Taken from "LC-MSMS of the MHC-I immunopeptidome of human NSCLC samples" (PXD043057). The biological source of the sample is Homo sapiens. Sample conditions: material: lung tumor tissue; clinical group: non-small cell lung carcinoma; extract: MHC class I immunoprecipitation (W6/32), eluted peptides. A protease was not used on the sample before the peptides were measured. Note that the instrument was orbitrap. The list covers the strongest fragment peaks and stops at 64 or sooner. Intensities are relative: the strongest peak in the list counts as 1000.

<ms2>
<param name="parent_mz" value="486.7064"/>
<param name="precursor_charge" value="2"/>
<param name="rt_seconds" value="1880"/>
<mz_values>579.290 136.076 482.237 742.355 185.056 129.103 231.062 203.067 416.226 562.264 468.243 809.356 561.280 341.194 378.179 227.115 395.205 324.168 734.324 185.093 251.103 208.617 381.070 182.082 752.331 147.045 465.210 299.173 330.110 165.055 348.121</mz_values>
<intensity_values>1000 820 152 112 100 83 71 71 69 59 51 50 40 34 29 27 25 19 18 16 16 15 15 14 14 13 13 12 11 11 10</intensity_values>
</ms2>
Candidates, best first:
* DDYPSRGY (prob. 99%)
PTMs: none
Elemental formula: C42H57N11O16
Calculated monoisotopic mass: 971.3985 Da
Explained intensity: 82%
Neutral mass: 971.398 Da
Residues the ladder does not order: R6-G7
Peak labels:
182.082 → y1+
395.205 → y3+
482.237 → y4+
579.290 → y5+
742.355 → y6+
231.062 → b2+
378.179 → y3-NH3+
465.210 → y4-NH3+
561.280 → y5-H2O+
562.264 → y5-NH3+
203.067 → a2+
185.093 → PS internal
341.194 → PSR internal
136.076 → Imm-Y